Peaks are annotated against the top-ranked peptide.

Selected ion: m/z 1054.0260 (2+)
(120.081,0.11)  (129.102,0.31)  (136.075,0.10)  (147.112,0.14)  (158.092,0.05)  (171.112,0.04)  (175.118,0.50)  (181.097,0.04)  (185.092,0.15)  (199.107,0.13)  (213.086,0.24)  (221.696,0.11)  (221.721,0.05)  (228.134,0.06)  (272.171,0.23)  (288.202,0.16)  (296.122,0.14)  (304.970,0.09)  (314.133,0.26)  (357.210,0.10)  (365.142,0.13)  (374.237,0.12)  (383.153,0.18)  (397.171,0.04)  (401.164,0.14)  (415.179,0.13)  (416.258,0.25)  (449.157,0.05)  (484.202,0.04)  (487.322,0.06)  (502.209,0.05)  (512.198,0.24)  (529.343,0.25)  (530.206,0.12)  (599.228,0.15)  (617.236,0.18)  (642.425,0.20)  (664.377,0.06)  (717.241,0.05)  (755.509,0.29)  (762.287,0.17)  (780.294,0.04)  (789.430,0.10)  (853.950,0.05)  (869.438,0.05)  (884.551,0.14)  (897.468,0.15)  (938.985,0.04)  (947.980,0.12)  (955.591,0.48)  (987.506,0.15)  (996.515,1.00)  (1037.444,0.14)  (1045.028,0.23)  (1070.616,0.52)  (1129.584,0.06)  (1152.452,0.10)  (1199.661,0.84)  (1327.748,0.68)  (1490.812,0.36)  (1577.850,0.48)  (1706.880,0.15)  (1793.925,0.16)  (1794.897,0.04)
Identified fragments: 136.075 imm. Y | 158.092 y1-NH3 | 171.112 internal-PT-CO | 175.118 y1 | 181.097 internal-PT-H2O | 185.092 a2 | 199.107 internal-PT | 213.086 b2 | 288.202 y2 | 296.122 b3-H2O | 314.133 b3 | 383.153 b4-H2O | 401.164 b4 | 415.179 internal-PTSE | 416.258 y3 | 502.209 a5 | 512.198 b5-H2O | 529.343 y4 | 530.206 b5 | 599.228 b6-H2O | 617.236 b6 | 642.425 y5 | 664.377 y11 2+ | 755.509 y6 | 762.287 b7-H2O | 780.294 b7 | 789.430 y13 2+ | 853.950 y14 2+ | 884.551 y7 | 897.468 y15 2+ | 938.985 y16-H2O 2+ | 947.980 y16 2+ | 955.591 y8 | 987.506 y17-H2O 2+ | 996.515 y17 2+ | 1037.444 b9 | 1045.028 p-H2O 2+ | 1070.616 y9 | 1152.452 b10 | 1199.661 y10 | 1327.748 y11 | 1490.812 y12 | 1577.850 y13 | 1706.880 y14 | 1793.925 y15
Possible identities: {"DPTSESYKEDAELLLQIR": "almost certain, 99%"}
Formula: C91H147N23O34; Intensity explained: 85%; Bond coverage: 17 of 17; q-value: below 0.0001; Taxon: Mus musculus; Measured neutral mass: 2106.037 Da; Residues whose order the peaks leave open: none

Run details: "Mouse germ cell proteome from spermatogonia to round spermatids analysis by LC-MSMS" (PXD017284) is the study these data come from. The sample material stems from Mus musculus. Sample details: material: male germ cells; fraction: fraction 1. Digest: trypsin. The instrument in this experiment was Q Exactive HF; ions were fragmented by HCD.